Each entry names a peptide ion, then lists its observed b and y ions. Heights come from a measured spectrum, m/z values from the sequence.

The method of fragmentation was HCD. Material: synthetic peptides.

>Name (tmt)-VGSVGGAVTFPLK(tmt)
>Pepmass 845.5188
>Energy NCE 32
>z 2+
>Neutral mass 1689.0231
m/z 329.239; rel 46; annotation b1
m/z 376.276; rel 85; annotation y1
m/z 386.260; rel 10; annotation b2
m/z 473.292; rel 19; annotation b3
m/z 489.360; rel 8; annotation y2
m/z 572.361; rel 28; annotation b4
m/z 586.413; rel 100; annotation y3
m/z 629.382; rel 12; annotation b5
m/z 686.403; rel 10; annotation b6
m/z 733.481; rel 28; annotation y4
m/z 757.441; rel 25; annotation b7
m/z 834.529; rel 33; annotation y5
m/z 856.509; rel 30; annotation b8
m/z 933.597; rel 14; annotation y6
m/z 957.557; rel 22; annotation b9
m/z 1004.634; rel 6; annotation y7
m/z 1061.656; rel 5; annotation y8
m/z 1104.625; rel 23; annotation b10
m/z 1118.677; rel 21; annotation y9
m/z 1217.745; rel 4; annotation y10
m/z 1304.778; rel 3; annotation y11
m/z 1314.762; rel 7; annotation b12
m/z 1361.799; rel 11; annotation y12

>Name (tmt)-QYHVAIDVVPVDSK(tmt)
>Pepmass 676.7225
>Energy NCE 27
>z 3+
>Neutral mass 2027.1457
m/z 329.679; rel 6; annotation b3²⁺
m/z 376.276; rel 2; annotation y1
m/z 379.213; rel 10; annotation b4²⁺
m/z 387.732; rel 39; annotation y5²⁺
m/z 414.732; rel 22; annotation b5²⁺
m/z 437.266; rel 5; annotation y6²⁺
m/z 463.308; rel 9; annotation y2
m/z 471.274; rel 12; annotation b6²⁺
m/z 528.787; rel 100; annotation b7²⁺
m/z 578.335; rel 67; annotation y3
m/z 627.856; rel 14; annotation b9²⁺
m/z 658.351; rel 3; annotation b3
m/z 676.382; rel 5; annotation b10²⁺
m/z 677.403; rel 11; annotation y4
m/z 757.419; rel 2; annotation b4
m/z 774.456; rel 45; annotation y5
m/z 828.457; rel 1; annotation b5
m/z 873.524; rel 3; annotation y6
m/z 1056.568; rel 1; annotation b7
m/z 1155.636; rel 2; annotation b8
m/z 1254.704; rel 3; annotation b9

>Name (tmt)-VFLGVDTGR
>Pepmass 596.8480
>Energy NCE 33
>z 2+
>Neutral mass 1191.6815
m/z 175.119; rel 13; annotation y1
m/z 232.140; rel 2; annotation y2
m/z 329.239; rel 29; annotation b1
m/z 333.188; rel 100; annotation y3
m/z 448.215; rel 2; annotation y4
m/z 476.307; rel 15; annotation b2
m/z 589.391; rel 13; annotation b3
m/z 604.305; rel 9; annotation y6
m/z 646.413; rel 12; annotation b4
m/z 717.389; rel 5; annotation y7
m/z 745.481; rel 7; annotation b5
m/z 860.508; rel 39; annotation b6
m/z 864.457; rel 17; annotation y8
m/z 961.556; rel 2; annotation b7
m/z 1018.577; rel 3; annotation b8

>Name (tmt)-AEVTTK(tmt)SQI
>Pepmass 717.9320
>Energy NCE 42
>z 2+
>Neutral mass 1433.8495
m/z 301.207; rel 40; annotation b1
m/z 403.253; rel 3; annotation y5²⁺
m/z 430.250; rel 100; annotation b2
m/z 529.318; rel 43; annotation b3
m/z 544.839; rel 18; annotation b6²⁺
m/z 588.355; rel 17; annotation b7²⁺
m/z 630.366; rel 36; annotation b4
m/z 652.385; rel 12; annotation b8²⁺
m/z 704.450; rel 18; annotation y4
m/z 731.414; rel 19; annotation b5
m/z 805.498; rel 18; annotation y5
m/z 906.546; rel 22; annotation y6
m/z 1005.614; rel 10; annotation y7
m/z 1134.657; rel 8; annotation y8

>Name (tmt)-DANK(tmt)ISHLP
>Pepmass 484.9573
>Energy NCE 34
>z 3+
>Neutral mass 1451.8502
m/z 116.071; rel 17; annotation y1
m/z 229.155; rel 7; annotation y2
m/z 345.197; rel 6; annotation b1
m/z 416.234; rel 2; annotation b2
m/z 444.271; rel 26; annotation b4²⁺
m/z 500.813; rel 30; annotation b5²⁺
m/z 544.329; rel 100; annotation b6²⁺
m/z 612.859; rel 53; annotation b7²⁺
m/z 669.401; rel 3; annotation b8²⁺

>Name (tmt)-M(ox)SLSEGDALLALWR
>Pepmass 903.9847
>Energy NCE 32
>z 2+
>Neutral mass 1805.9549
m/z 175.119; rel 73; annotation y1
m/z 361.198; rel 11; annotation y2
m/z 377.206; rel 22; annotation b1
m/z 464.238; rel 10; annotation b2
m/z 474.282; rel 10; annotation y3
m/z 545.319; rel 12; annotation y4
m/z 577.322; rel 14; annotation b3
m/z 658.404; rel 7; annotation y5
m/z 664.354; rel 5; annotation b4
m/z 771.488; rel 6; annotation y6
m/z 793.396; rel 11; annotation b5
m/z 842.525; rel 100; annotation y7
m/z 957.552; rel 6; annotation y8
m/z 965.445; rel 28; annotation b7
m/z 1014.573; rel 33; annotation y9
m/z 1036.482; rel 13; annotation b8
m/z 1143.616; rel 15; annotation y10
m/z 1149.566; rel 12; annotation b9
m/z 1230.648; rel 33; annotation y11
m/z 1262.650; rel 7; annotation b10
m/z 1333.687; rel 11; annotation b11
m/z 1343.732; rel 25; annotation y12
m/z 1430.764; rel 41; annotation y13
m/z 1446.771; rel 7; annotation b12
m/z 1632.850; rel 7; annotation b13

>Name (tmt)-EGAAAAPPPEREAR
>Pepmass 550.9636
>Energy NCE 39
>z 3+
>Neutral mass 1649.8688
m/z 175.119; rel 28; annotation y1
m/z 246.156; rel 73; annotation y2
m/z 266.154; rel 17; annotation y4²⁺
m/z 359.213; rel 13; annotation b1
m/z 375.199; rel 6; annotation y3
m/z 379.201; rel 5; annotation y6²⁺
m/z 416.234; rel 5; annotation b2
m/z 427.728; rel 19; annotation y7²⁺
m/z 476.254; rel 79; annotation y8²⁺
m/z 487.271; rel 19; annotation b3
m/z 511.773; rel 11; annotation y9²⁺
m/z 531.300; rel 6; annotation y4
m/z 547.291; rel 5; annotation y10²⁺
m/z 558.308; rel 61; annotation b4
m/z 582.810; rel 4; annotation y11²⁺
m/z 618.328; rel 3; annotation y12²⁺
m/z 629.346; rel 100; annotation b5
m/z 638.846; rel 13; annotation b11²⁺
m/z 646.839; rel 20; annotation y13²⁺
m/z 660.342; rel 1; annotation y5
m/z 700.383; rel 92; annotation b6
m/z 703.367; rel 31; annotation b12²⁺
m/z 738.886; rel 10; annotation b13²⁺
m/z 757.395; rel 12; annotation y6
m/z 854.448; rel 17; annotation y7
m/z 951.501; rel 11; annotation y8
m/z 1022.538; rel 2; annotation y9

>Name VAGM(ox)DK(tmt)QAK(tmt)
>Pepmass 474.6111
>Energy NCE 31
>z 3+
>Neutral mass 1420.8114
m/z 171.113; rel 26; annotation b2
m/z 228.134; rel 13; annotation b3
m/z 288.189; rel 4; annotation y3²⁺
m/z 375.170; rel 3; annotation b4
m/z 376.276; rel 64; annotation y1
m/z 424.231; rel 4; annotation b6²⁺
m/z 447.313; rel 61; annotation y2
m/z 466.818; rel 46; annotation y4²⁺
m/z 488.260; rel 3; annotation b7²⁺
m/z 490.197; rel 2; annotation b5
m/z 524.332; rel 65; annotation y5²⁺
m/z 575.371; rel 44; annotation y3
m/z 597.849; rel 14; annotation y6²⁺
m/z 626.360; rel 100; annotation y7²⁺
m/z 661.879; rel 45; annotation y8²⁺